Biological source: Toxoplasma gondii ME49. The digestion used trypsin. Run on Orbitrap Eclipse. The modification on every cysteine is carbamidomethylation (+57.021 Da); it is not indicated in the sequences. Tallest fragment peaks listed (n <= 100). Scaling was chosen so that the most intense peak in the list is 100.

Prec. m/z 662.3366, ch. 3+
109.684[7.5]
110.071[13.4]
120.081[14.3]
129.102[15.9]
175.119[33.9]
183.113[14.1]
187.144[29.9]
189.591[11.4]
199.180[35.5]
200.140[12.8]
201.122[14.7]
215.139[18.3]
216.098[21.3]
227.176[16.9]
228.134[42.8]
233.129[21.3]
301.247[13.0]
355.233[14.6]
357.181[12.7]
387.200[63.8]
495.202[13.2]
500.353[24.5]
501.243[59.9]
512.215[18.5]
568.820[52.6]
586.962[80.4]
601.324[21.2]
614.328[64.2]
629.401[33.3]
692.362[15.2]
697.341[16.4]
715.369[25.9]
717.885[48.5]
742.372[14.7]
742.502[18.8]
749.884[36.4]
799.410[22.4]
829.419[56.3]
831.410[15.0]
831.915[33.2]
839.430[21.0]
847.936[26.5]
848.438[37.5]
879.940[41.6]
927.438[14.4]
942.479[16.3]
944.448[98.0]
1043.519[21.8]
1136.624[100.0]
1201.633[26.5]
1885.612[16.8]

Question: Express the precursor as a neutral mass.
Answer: By the relation M = (m/z − 1.00728) × 3, M is 1983.988 Da.

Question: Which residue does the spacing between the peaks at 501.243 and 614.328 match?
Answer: Spacing 113.085 -> leucine or isoleucine (L/I), residue mass 113.084.

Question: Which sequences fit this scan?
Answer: LIQSASDINVDSQLNPDR 99%

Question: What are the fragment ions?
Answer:
y1	175.119
y3	387.200
y4	501.243
y5	614.328
y7	829.419
y8	944.448
y9	1043.519
b2	227.176
b3	355.233
b7	715.369
b9	942.479
b7-H2O	697.341
a2	199.180

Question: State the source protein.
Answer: MA3 domain-containing protein (TGME49_286750, A0A125YUI4), residues 160 to 177.